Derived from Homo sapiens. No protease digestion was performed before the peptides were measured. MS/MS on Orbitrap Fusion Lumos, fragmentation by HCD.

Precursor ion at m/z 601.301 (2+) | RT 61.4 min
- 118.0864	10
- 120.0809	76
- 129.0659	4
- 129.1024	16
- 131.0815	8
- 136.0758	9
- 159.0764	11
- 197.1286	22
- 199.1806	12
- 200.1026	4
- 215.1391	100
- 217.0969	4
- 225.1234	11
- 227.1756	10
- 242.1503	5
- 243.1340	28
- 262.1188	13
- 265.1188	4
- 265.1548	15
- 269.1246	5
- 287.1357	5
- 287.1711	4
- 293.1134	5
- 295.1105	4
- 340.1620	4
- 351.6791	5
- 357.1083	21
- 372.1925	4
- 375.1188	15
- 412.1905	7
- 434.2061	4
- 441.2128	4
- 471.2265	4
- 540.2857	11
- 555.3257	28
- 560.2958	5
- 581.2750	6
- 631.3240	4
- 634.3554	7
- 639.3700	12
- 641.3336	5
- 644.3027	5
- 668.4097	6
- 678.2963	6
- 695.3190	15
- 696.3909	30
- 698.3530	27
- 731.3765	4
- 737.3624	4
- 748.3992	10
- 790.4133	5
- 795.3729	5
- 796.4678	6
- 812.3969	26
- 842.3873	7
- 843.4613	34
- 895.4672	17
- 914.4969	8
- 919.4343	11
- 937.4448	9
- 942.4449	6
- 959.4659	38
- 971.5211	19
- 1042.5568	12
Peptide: EIFNGTKM[Oxidation]FV 99%
Mods: oxidation on M8
Molecular formula: C55H84N12O16S
Calculated mass: 1200.5849 Da
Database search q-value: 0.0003
From protein: Protein XRP2 (RP2, O75695)
Position in protein: 317-326
Species: Homo sapiens
Order not fixed by the main ion series: E1-I2
Peak labels:
y1+: 118.0864
F immonium: 120.0809
internal GT-CO: 131.0815
internal GT: 159.0764
a2+: 215.1391
b2-H2O+: 225.1234
b2+: 243.1340
internal FN: 262.1188
y2+: 265.1548
internal GTK: 287.1711
internal M[Oxidation]F: 295.1105
b3-H2O+: 372.1925
y3+: 412.1905
internal GTKM[Oxidation]: 434.2061
y8-H2O++: 471.2265
y4+: 540.2857
y6-CH4SO+: 634.3554
y5+: 641.3336
b6-H2O+: 644.3027
y6+: 698.3530
y7-CH4SO+: 748.3992
b7+: 790.4133
y7-NH3+: 795.3729
y7+: 812.3969
y8-CH4SO+: 895.4672
b8-H2O+: 919.4343
b8+: 937.4448
y8-NH3+: 942.4449
y8+: 959.4659